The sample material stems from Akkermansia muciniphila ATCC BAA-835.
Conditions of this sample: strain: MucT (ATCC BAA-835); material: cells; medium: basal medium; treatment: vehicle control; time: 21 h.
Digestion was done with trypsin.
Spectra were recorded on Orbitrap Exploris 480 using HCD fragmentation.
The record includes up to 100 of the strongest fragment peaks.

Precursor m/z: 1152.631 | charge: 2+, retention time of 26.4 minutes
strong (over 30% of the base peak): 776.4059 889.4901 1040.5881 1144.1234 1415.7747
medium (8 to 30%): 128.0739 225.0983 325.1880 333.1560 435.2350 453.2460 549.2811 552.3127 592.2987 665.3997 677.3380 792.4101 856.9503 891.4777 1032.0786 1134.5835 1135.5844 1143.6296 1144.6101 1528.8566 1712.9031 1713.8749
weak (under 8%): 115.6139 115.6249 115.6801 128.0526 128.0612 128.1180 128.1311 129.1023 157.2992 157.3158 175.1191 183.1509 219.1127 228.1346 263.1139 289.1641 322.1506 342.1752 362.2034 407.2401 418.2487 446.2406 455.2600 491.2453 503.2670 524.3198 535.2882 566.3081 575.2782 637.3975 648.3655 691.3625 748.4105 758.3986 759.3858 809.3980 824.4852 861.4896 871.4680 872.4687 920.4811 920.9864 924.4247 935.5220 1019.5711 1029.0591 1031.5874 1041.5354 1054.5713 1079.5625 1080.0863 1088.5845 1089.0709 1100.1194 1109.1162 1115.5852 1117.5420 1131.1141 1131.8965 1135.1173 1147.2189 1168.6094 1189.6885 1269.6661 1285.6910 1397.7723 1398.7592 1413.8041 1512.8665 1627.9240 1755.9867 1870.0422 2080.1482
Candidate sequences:
- SHPINQVIPEGLKVTVTENTK	99%
Mods: none
Chemical formula: C101H170N28O33
Explained intensity: 72%
Backbone bonds with an ion: 17 of 20
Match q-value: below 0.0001
Protein match: Large ribosomal subunit protein uL6 (rplF, B2UQM5)
Taxon: Akkermansia muciniphila
Measured neutral mass: 2303.247 Da
Order not fixed by the main ion series: P9-E10, G11-L12, T20-K21
Marked peaks:
- 129.10: y1-18
- 225.10: b2
- 228.13: internal IN
- 322.15: b3
- 325.19: internal PIN
- 342.18: internal NQV
- 362.20: y3
- 407.24: a4
- 435.24: b4
- 453.25: internal PINQ
- 455.26: internal INQV
- 491.25: y4
- 549.28: b5
- 552.31: internal PINQV
- 592.30: y5
- 665.40: internal PINQVI
- 677.34: b6
- 691.36: y6
- 748.41: b14-17(2+)
- 758.40: b7-18
- 759.39: b7-17
- 776.41: b7
- 792.41: y7
- 861.49: a8
- 872.47: b8-17
- 889.49: b8
- 891.48: y8
- 935.52: y17(2+)
- 1019.57: y9
- 1029.06: b19(2+)
- 1031.59: y19-18(2+)
- 1032.08: y19-17(2+)
- 1040.59: y19(2+)
- 1100.12: y20-18(2+)
- 1109.12: y20(2+)
- 1115.59: b10
- 1143.63: precursor-18(2+)
- 1144.12: precursor-17(2+)
- 1189.69: y11
- 1285.69: b12
- 1397.77: y13-18
- 1398.76: y13-17
- 1415.77: y13
- 1512.87: b14
- 1528.86: y14
- 1627.92: y15
- 1755.99: y16
- 1870.04: y17
- 2080.15: y19